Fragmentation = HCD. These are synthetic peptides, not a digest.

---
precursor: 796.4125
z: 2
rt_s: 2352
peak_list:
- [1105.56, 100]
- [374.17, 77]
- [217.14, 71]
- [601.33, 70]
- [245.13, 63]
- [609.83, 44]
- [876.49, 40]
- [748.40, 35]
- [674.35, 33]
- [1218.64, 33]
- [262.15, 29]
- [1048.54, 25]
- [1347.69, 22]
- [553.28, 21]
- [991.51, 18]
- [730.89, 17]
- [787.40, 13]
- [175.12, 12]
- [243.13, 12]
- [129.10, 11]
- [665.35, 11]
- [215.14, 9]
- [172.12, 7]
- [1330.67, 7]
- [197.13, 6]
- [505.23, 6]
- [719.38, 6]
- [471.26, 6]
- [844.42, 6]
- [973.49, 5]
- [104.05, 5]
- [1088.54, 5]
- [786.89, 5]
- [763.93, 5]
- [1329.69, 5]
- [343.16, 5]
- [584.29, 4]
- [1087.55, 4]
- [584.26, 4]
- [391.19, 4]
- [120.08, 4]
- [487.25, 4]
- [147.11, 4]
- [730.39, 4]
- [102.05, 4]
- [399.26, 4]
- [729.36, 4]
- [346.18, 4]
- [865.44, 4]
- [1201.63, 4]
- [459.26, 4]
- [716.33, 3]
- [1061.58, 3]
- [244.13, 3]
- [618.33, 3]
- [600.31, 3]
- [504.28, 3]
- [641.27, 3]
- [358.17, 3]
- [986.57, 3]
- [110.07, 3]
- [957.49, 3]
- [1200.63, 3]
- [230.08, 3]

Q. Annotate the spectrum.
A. y1 +R (175.12) | y2 +S (262.15) | y3 +E (391.19) | y4 +L (504.28) | y5 +P (601.33) | y6 +F (748.40) | y7 +K (876.49) | y9 +GD (1048.54) | y10 +G (1105.56) | y10++ (553.28) | y11 +I (1218.64) | y11++ (609.83) | y12 +E (1347.69) | y12++ (674.35) | y13++ +L (730.89) | b2 +ML (245.13) | b3 +E (374.17) | b7 (716.33) | b8 +K (844.42) | b10 +FP (1088.54) | b11 +L (1201.63) | b12 +E (1330.67) | y6-H2O (730.39) | y10-H2O (1087.55) | y11-H2O (1200.63) | y12-H2O (1329.69) | y12-H2O++ (665.35) | b9-H2O (973.49) | a2 (217.14) | a3 (346.18) | precursor-H2O++ (787.40) | int(LE-CO) (215.14) | int(GGD) (230.08) | int(LE) (243.13) | int(DK) (244.13) | int(IGGD) (343.16) | int(GGDK) (358.17) | int(FPLE) (487.25) | imm(E) (102.05) | imm(M) (104.05) | imm(F) (120.08)

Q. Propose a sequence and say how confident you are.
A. MLEIGGDKFPLESR - 0.99

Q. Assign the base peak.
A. At m/z 1105.56 the ion is y10, which denotes the last 10 residues (GGDKFPLESR), charge 1+.

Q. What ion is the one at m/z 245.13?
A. Identity of m/z 245.13: b2 - the first 2 residues (ML), charge 1+.